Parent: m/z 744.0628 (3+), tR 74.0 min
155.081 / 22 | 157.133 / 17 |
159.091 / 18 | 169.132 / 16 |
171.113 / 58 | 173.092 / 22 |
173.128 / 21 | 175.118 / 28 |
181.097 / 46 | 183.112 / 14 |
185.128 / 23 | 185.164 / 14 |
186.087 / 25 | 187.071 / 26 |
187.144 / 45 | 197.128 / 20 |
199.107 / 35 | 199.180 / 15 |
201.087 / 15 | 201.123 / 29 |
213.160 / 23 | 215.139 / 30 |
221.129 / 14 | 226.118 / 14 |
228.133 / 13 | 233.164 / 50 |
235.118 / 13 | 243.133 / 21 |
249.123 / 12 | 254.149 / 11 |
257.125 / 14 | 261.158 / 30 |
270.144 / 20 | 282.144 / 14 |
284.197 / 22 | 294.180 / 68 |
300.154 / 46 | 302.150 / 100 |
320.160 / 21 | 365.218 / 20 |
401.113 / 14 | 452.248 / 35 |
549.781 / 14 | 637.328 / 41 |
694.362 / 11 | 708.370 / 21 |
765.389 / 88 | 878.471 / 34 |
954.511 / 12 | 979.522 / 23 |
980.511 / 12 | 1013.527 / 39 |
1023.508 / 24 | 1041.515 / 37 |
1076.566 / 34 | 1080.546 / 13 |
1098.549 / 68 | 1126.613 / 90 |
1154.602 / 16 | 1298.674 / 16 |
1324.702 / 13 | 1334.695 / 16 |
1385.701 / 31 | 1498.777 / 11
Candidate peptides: unassigned
Precursor neutral mass: 2229.167 Da

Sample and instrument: Protein cleavage by trypsin. Acquired with HCD fragmentation.